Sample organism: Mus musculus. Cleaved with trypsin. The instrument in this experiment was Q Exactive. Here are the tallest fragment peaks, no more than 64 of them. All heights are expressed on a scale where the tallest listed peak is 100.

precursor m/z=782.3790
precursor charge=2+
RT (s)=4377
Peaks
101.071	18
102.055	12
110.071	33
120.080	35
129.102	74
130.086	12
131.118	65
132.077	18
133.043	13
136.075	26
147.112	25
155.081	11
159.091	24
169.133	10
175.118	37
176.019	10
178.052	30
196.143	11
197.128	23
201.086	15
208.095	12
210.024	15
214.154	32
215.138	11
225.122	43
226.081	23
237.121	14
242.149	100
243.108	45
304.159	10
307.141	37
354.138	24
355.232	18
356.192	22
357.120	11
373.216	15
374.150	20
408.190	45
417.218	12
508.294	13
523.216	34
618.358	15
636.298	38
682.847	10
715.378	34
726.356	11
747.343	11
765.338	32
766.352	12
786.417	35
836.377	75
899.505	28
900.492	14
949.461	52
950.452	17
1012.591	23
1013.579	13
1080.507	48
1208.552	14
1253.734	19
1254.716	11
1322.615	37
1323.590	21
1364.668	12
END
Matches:
1. LQNQMLAELDTC(cam)K [99%]
Mods: carbamidomethylation on C12; Chemical formula: C64H110N18O23S2; Precursor error: +0.1 ppm; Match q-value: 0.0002; Protein match: EMILIN-2 (Emilin2, Q8K482); Position in protein: 676-688; Organism: Mus musculus; Residues the ladder does not order: L1-Q2
Matched peaks: Q immonium (101.071), E immonium (102.055), y1-18 (129.102), y1-17 (130.086), C(cam) immonium (133.043), y1 (147.112), internal AE (201.086), a2 (214.154), b2-17 (225.122), b2 (242.149), internal QN (243.108), y2 (307.141), b3 (356.192), internal NQM (374.150), y3 (408.190), y4 (523.216), y5 (636.298), y6 (765.338), y7 (836.377), y8 (949.461), y9 (1080.507), y10 (1208.552), y11 (1322.615)